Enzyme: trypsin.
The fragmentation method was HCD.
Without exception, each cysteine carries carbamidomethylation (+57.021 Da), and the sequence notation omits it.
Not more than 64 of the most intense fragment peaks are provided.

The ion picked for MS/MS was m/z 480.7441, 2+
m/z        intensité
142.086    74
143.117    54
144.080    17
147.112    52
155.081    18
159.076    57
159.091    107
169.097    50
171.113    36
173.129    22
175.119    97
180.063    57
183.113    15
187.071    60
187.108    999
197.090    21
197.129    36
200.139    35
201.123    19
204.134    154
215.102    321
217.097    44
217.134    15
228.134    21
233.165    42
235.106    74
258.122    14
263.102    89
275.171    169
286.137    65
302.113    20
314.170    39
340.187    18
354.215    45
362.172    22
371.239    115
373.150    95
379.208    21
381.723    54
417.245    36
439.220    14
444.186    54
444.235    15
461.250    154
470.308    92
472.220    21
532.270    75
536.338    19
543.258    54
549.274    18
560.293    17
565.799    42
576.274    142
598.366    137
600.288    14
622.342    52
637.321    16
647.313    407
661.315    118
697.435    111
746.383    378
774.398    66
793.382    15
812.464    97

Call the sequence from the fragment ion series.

The precursor at m/z 480.7441 with charge 2+ has a neutral mass of 959.474 Da.

Stepping through the y ions from the C-terminus, beginning from water plus a proton (19.018):
y1 147.112: +128.094 = K
y2 204.134: +57.022 = G
y3 275.171: +71.037 = A
y4 461.250: +186.079 = W
y5 576.274: +115.024 = D
y6 647.313: +71.039 = A
y7 746.383: +99.070 = V
Spacing between the final y ion and MH+: 214.10 = a gap (could be D + V, in either order)

b series | from N-terminus | start H+ (1.007):
b2 215.102: +214.095 = a gap (could be D + V, in either order)
b3 314.170: +99.068 = V

Reading, N- to C-terminus: <gap 214.095>VADWAGK (unresolved stretches are given as masses).

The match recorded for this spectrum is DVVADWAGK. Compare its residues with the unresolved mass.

DV accounts for the 214.095 gap (calc. 214.095).
Total: 959.471 Da calculated, 959.474 Da from the precursor.

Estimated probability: 99%
Annotated peaks: int. VA-CO = 143.12; y1 = 147.11; int. AD-CO = 159.08; imm W = 159.09; int. VA = 171.11; int. AD = 187.07; a2 = 187.11; b2-H2O = 197.09; y2 = 204.13; b2 = 215.10; int. WA = 258.12; y3 = 275.17; int. VAD = 286.14; int. DW = 302.11; b3 = 314.17; int. ADW = 373.15; int. ADWA = 444.19; y4 = 461.25; int. VADW = 472.22; y5 = 576.27; y6 = 647.31; y7 = 746.38
Looks chimeric with: FDVQVPVR, 2+, precursor 480.27. Ions: y1 = 175.12; b2 = 263.10; b3 = 362.17; y3 = 371.24; y4 = 470.31; y5 = 598.37; y6 = 697.44; y7 = 812.46